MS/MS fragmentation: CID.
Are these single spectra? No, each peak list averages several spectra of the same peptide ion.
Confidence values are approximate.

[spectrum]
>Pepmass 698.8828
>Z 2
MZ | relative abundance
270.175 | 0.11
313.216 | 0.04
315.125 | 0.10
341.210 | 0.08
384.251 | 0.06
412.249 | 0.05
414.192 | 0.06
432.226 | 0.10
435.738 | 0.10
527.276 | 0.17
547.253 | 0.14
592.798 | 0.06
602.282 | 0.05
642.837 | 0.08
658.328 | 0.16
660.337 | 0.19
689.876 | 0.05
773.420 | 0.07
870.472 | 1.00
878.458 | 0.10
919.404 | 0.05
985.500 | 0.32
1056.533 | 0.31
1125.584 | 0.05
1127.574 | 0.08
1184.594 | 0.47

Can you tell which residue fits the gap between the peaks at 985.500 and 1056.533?
Here the gap is 71.033, a match for alanine (A) with its residue mass of 71.037.

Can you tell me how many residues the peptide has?
It contains 13 residues.

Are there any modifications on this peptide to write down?
No, none.

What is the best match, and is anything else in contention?
LVGAADPILDAWR
How sure: 99%

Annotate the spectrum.
ion	m/z
y3	432.226
y4	547.253
y5	660.337
y6	773.420
y7	870.472
y7^2+	435.738
y8	985.500
y9	1056.533
y10	1127.574
y11	1184.594
y11^2+	592.798
b3	270.175
b4	341.210
b5	412.249
b6	527.276
a4	313.216
a5	384.251
precursor-18^2+	689.876
int. GAAD	315.125

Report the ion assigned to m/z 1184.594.
The ion y11 accounts for m/z 1184.594: the last 11 residues (GAADPILDAWR), charge 1+.

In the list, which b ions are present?
b3, b4, b5 and b6.